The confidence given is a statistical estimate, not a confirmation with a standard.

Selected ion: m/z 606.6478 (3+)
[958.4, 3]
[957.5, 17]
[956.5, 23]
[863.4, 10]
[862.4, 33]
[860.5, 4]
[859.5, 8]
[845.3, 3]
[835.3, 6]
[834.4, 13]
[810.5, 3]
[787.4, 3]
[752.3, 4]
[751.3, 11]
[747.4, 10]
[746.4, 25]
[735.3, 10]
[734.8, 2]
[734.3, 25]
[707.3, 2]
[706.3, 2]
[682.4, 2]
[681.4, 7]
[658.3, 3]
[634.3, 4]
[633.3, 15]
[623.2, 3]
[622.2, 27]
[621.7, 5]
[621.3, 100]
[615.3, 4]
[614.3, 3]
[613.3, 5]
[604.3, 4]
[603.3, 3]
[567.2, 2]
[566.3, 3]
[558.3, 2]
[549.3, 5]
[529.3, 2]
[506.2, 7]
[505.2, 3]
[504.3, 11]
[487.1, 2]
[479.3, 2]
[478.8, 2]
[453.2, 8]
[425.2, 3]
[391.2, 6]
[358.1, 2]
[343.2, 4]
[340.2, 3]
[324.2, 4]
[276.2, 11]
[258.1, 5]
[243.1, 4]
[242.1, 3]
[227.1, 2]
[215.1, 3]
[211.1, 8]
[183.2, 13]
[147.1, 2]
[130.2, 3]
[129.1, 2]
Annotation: y1+ (147.1), y2-H2O+ (258.1), y2+ (276.2), b3+ (343.2), y3+ (391.2), y8++ (478.8), y4+ (504.3), y4+ isotope (505.2), b4+ (506.2), b5-H2O+ (603.3), b5-NH3+ (604.3), y5-H2O+ (615.3), b5+ (621.3), y5+ (633.3), y5+ isotope (634.3), b6+ (734.3), y6+ (746.4), y6+ isotope (747.4), a7+ (834.4), y7+ (859.5), y7+ isotope (860.5), b7+ (862.4), b7+ isotope (863.4), y8+ (956.5), y8+ isotope (957.5)
Peptide call: RGEYDLQPIIELDEK, confident, 99%
Mods: none
Theoretical neutral mass: 1816.9207 Da
Matched intensity: 66%
Cleavages seen: 12 of 14
Protein's organism: Trichodesmium erythraeum
Precursor neutral mass: 1816.922 Da
Residues whose order the peaks leave open: R1-E3

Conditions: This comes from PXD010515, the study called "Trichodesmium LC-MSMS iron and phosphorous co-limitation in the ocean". Origin (species): Trichodesmium erythraeum IMS101. The sample: strain: IMS101. Peptides were produced with trypsin as the protease. The instrument was Orbitrap Fusion. Fragments were measured at unit resolution, so match them within 0.5 m/z.